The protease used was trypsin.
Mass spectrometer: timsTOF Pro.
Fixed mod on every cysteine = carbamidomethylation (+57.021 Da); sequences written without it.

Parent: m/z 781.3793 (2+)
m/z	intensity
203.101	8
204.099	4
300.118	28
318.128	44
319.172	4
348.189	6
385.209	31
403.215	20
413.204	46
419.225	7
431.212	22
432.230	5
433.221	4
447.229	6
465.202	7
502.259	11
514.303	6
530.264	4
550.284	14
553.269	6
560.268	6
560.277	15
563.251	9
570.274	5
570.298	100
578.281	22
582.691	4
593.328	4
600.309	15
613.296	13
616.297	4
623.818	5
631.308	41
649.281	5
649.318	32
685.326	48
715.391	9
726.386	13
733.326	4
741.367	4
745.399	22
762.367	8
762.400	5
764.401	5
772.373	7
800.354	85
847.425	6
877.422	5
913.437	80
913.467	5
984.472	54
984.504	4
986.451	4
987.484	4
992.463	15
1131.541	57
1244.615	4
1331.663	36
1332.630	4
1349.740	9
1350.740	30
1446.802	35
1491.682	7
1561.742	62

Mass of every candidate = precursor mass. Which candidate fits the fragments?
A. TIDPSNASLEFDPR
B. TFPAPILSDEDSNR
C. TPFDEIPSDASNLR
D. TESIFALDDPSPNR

Choice D (TESIFALDDPSPNR). Matched ions (b and y): 0 for A, 0 for B, 1 for C and 15 for D.

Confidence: 99%
Fragment matches: y5 = 570.298; y7 = 800.354; y8 = 913.437; precursor = 1561.742; y10 = 1131.541; y9 = 984.472; y6 = 685.326; b4-H2O = 413.204; b3 = 318.128; b6-H2O = 631.308; y12 = 1331.663; b6 = 649.318; b3-H2O = 300.118; b5 = 578.281; b4 = 431.212; a4 = 403.215; b9 = 992.463; a5 = 550.284; a2 = 203.101; precursor-H2O^2 = 772.373; internal-SIFA = 419.225; b5-H2O = 560.268; y5-NH3 = 553.269; internal-SIF = 348.189; b8 = 877.422; b7 = 762.400; y11 = 1244.615